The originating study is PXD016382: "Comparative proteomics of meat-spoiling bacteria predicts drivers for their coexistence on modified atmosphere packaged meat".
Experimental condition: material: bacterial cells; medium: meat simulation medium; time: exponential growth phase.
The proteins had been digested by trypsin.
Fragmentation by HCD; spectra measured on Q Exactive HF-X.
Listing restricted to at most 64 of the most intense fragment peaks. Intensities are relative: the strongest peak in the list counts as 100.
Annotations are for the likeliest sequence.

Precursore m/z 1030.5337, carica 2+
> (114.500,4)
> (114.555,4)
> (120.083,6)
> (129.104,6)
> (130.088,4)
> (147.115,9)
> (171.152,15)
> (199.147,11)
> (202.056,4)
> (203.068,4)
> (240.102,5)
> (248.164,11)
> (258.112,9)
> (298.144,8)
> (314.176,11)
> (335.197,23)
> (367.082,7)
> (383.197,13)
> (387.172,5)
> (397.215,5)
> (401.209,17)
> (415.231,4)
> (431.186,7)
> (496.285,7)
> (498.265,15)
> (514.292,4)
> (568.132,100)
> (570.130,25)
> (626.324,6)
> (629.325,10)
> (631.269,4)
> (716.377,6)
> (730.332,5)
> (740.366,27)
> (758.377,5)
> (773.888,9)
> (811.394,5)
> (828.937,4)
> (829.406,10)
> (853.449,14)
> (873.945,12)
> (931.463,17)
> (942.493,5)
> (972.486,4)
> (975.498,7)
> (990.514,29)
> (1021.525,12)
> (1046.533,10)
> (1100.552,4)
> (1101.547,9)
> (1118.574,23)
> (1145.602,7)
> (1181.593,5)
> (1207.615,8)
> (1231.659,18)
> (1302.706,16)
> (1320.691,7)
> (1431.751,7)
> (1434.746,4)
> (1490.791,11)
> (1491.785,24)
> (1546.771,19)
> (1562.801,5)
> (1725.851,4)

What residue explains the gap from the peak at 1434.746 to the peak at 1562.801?
They sit 128.055 apart, and that matches glutamine (Q) (residue mass 128.059).

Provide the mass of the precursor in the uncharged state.
2059.053 Da, from (m/z − 1.00728) × 2.

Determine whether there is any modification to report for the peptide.
No, there is none to report.

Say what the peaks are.
- y8, 990.514
- y6, 740.366
- y3, 335.197
- y9, 1118.574
- y13, 1546.771
- y10, 1231.659
- y16^2, 931.463
- b4, 401.209
- y11, 1302.706
- y4, 498.265
- a2, 171.152
- y7, 853.449
- b4-18, 383.197
- y15^2, 873.945
- precursor-18^2, 1021.525
- y2, 248.164
- b3, 314.176
- b2, 199.147
- b6, 629.325
- b8, 829.406
- y9-17, 1101.547
- y13^2, 773.888
- y1, 147.115
- b11, 1207.615
- y12, 1431.751
- b5-18, 496.285
- DSID internal, 431.186
- b12, 1320.691
- y12^2, 716.377
- y1-18, 129.104
- y5, 626.324
- b14, 1562.801
- b8-18, 811.394
- b9, 942.493
- b13, 1434.746
- y1-17, 130.088
- DS internal, 203.068
- b5, 514.292

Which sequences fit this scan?
VVDSIDEAIQHINQYSTK, very high, 99%

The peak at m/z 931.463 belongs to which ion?
The signal at m/z 931.463 is annotated y16^2: the last 16 residues (DSIDEAIQHINQYSTK), charge 2+.

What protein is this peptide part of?
Gamma-glutamyl phosphate reductase (proA, A0AAW8RAF8, Carnobacterium divergens), residues 320 to 337.